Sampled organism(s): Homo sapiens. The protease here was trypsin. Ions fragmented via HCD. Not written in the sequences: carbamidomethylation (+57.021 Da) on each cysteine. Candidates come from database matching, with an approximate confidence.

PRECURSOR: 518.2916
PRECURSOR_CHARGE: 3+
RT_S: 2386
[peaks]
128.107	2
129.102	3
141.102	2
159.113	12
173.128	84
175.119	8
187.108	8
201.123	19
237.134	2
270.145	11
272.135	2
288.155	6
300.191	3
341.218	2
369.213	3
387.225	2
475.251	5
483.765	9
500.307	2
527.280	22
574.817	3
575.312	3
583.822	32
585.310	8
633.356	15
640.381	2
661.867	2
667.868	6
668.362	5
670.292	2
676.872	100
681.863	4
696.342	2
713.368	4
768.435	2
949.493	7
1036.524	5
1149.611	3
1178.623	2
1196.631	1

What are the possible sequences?
SLSVLSPRQPAQNR
How sure: almost certain, 99%
Other contenders: none

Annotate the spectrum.
y1 (175.119), y5 (585.310), y6 (713.368), y8++ (483.765), y9++ (527.280), y10++ (583.822), y11++ (633.356), y12++ (676.872), b2 (201.123), b3 (288.155), b4 (387.225), b5 (500.307), y2-NH3 (272.135), y6-NH3 (696.342), y8-NH3 (949.493), y8-NH3++ (475.251), y9-NH3 (1036.524), y10-NH3 (1149.611), y10-H2O++ (574.817), y10-NH3++ (575.312), y12-H2O++ (667.868), y12-NH3++ (668.362), b3-H2O (270.145), b4-H2O (369.213), a2 (173.128), int(SV-CO) (159.113), int(SV) (187.108), int(LSV) (300.191)

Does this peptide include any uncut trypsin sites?
1: after R8.

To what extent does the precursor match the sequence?
Error in ppm: +3.1 (calculated m/z 518.2900).

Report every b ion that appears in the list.
b2, b3, b4 and b5.